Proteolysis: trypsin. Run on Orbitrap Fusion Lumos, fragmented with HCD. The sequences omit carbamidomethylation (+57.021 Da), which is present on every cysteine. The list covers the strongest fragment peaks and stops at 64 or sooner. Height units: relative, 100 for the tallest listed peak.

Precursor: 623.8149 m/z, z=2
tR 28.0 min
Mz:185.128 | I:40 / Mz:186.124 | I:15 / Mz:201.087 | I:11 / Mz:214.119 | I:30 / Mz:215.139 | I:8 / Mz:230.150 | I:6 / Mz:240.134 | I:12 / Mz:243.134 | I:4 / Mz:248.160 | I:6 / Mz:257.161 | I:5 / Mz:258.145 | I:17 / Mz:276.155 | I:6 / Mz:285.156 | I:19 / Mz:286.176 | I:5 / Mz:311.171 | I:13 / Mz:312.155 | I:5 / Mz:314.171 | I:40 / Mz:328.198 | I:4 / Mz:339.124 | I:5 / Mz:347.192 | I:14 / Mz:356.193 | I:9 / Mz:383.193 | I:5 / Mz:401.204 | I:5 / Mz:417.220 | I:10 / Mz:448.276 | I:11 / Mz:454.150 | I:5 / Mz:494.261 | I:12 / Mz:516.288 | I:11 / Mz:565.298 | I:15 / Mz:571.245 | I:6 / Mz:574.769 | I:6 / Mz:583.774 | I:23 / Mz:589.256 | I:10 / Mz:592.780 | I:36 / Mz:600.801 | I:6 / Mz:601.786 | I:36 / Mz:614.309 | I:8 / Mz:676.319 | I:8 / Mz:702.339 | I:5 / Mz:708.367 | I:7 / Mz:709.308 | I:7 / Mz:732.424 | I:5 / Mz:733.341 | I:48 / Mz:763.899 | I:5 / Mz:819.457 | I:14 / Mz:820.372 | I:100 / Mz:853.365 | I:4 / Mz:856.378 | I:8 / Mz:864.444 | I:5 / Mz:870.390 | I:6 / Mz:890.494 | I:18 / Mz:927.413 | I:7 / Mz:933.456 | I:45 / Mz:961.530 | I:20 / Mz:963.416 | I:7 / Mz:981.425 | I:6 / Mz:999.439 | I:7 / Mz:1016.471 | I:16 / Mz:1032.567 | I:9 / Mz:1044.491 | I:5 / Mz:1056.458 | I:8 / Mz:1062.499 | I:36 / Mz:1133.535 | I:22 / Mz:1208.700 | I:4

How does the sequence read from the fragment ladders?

The precursor appears at m/z 623.8149 with charge 2+; its neutral mass is 1245.615 Da.

The y series is read from the C-terminus and starts from water plus a proton (19.018):
y 417.220: +398.202 = residues left unassigned
y 516.288: +99.068 = V
y 676.319: +160.031 = C(+57.02)
y 733.341: +57.022 = G
y 820.372: +87.031 = S
y 933.456: +113.084 = L/I
y 1062.499: +129.043 = E
y 1133.535: +71.036 = A
From the final y ion to the full peptide (MH+): 113.09 = L/I

From a start of one proton (1.007), the b ions read from the N-terminal end:
b2 185.128: +184.121 = possibly A + L/I
b3 314.171: +129.043 = E

Putting the steps together: LAELSGCV{398.202}. This is not a full sequence. Read L as L or I.

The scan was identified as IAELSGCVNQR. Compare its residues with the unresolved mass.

NQR weighs 398.203, for the gap of 398.202.
Whole peptide: calculated 1245.614 Da, measured 1245.615.

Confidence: 99%
Labelled peaks:
y3 417.22
y4 516.29
y5 676.32
y6 733.34
y7 820.37
y8 933.46
y9 1062.50
y10 1133.54
b2 185.13
b3 314.17
y9-H2O 1044.49
a3 286.18
internal-AE 201.09
internal-EL-CO 215.14
internal-LSG-H2O 240.13
internal-EL 243.13
internal-LSG 258.15
internal-AELS 401.20
Further peaks fit a co-eluting peptide: AAAAAASNAVSITK [z=2] - b3 214.12, y2 248.16, b4 285.16, b5 356.19, y4 448.28, y7 732.42, y8 819.46, y9 890.49, y10 961.53, y11 1032.57